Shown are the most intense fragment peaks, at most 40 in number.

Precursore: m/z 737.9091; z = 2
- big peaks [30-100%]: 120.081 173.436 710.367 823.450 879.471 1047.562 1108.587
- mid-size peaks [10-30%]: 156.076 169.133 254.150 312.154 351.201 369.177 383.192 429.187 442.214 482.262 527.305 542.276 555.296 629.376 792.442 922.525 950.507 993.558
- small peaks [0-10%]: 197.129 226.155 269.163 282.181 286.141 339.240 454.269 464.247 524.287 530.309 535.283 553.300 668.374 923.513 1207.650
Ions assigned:
156.076 → y_1 +H
269.163 → y_2 +L
429.187 → y_3 +C(cam)
542.276 → y_4 +L
710.367 → y_6 +PA
823.450 → y_7 +L
922.525 → y_8 +V
993.558 → y_9 +A
1108.587 → y_10 +D
1207.650 → y_11 +V
482.262 → b_5
553.300 → b_6 +A
464.247 → b_5-H2O
535.283 → b_6-H2O
454.269 → a_5
254.150 → int. GPV
282.181 → int. LPA
286.141 → int. VDA
312.154 → int. PVD
369.177 → int. GPVD
383.192 → int. PVDA
442.214 → int. PALC(cam)
555.296 → int. PALC(cam)L
Match: LGPVDAVLPALC(cam)LH
Certainty: 0.99
Lower-ranked matches: none close
Calculated mass: 1473.8014 Da; Share of listed intensity explained: 56%; Backbone bonds with an ion: 10 of 13; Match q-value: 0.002; Protein: Tudor domain-containing protein 6 (Tdrd6, P61407); Protein positions: 1410-1423; Species: Mus musculus; Neutral mass: 1473.804 Da; Specificity: one end was not made by the enzyme

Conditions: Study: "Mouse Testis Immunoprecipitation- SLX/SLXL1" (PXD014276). Sample: Mus musculus. Sample details: material: testis lysate; treatment: SLX/SLXL1 antibody immunoprecipitation. Enzyme used for proteolysis: trypsin. Precursors were fragmented using HCD.